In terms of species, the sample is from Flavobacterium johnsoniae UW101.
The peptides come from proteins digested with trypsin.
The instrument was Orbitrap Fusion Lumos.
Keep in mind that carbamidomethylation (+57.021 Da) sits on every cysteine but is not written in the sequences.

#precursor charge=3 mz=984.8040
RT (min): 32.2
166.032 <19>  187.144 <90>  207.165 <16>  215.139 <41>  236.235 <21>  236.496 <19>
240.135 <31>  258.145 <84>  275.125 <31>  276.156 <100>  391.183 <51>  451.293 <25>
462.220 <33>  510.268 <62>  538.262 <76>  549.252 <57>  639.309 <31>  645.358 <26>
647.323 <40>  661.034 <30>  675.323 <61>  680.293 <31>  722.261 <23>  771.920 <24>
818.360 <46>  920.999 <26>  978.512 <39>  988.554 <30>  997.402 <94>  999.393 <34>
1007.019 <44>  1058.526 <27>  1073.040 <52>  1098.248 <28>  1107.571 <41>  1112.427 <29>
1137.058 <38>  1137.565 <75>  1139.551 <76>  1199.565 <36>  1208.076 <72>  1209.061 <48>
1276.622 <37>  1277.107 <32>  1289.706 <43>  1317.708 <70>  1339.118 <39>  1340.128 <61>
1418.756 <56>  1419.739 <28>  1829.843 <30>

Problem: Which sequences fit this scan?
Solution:
* TIDAHHYLRPIPQGQLDGMEMSADEK [99%]

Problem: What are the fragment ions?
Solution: a2 = 187.14, b2 = 215.14, y2-H2O = 258.15, int HH = 275.13, y2 = 276.16, y3 = 391.18, y4 = 462.22, a5 = 510.27, b5 = 538.26, y5 = 549.25, int PQGQLD = 639.31, a6 = 647.32, b6 = 675.32, y6 = 680.29, b13++ = 771.92, y15++ = 818.36, b16++ = 921.00, b17++ = 978.51, y9 = 997.40, b18++ = 1007.02, b9 = 1107.57, y10 = 1112.43, b20++ = 1137.06, b20++ isotope = 1137.57, y20++ = 1139.55, y21-NH3++ = 1199.57, y21++ = 1208.08, a11 = 1289.71, b11 = 1317.71, b24++ = 1339.12